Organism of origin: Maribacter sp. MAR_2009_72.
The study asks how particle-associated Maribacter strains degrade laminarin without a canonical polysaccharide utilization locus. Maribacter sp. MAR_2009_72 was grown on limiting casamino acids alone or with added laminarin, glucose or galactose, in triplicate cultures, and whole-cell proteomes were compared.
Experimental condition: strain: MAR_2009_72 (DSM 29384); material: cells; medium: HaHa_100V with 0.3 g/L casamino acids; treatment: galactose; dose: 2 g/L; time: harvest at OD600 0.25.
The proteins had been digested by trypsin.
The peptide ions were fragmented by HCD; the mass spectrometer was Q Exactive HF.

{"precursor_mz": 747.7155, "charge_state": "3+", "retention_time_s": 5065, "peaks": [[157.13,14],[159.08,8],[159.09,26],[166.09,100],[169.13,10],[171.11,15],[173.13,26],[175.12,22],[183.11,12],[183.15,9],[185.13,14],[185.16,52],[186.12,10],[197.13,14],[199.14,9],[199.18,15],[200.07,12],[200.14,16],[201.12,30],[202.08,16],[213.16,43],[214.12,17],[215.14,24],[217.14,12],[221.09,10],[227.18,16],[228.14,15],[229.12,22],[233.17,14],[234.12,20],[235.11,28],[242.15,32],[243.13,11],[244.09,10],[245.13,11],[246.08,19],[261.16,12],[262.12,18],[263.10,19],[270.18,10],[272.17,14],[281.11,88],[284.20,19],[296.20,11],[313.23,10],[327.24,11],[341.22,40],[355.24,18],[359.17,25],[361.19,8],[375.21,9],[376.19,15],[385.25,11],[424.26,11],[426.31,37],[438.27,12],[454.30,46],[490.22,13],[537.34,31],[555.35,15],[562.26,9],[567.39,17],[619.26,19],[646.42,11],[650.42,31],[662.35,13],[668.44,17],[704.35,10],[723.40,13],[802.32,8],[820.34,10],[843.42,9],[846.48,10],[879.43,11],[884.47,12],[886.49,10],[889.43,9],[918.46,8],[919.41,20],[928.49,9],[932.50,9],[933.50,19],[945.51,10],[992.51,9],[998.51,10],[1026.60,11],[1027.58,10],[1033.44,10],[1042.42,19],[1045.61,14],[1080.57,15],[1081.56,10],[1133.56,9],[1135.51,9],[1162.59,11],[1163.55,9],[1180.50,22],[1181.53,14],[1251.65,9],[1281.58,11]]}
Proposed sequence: VLAGILTPFNMESNVNFLDF
Estimated probability: 0.90
Elemental formula: C104H157N23O30S; Calculated monoisotopic mass: 2240.1187 Da; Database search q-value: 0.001; Observed mass: 2240.125 Da
Annotated peaks: 166.09: y1, 281.11: y2, 185.16: a2, 454.30: b5, 213.16: b2, 341.22: b4, 426.31: a5, 242.15: int LAG, 650.42: b7-H2O, 359.17: int PFN, 263.10: y2-H2O, 284.20: b3, 619.26: int PFNME, 355.24: int LAGI, 567.39: b6, 668.44: b7, 376.19: y3-H2O, 385.25: int GILT, 1026.60: b10, 313.23: a4, 375.21: int NFL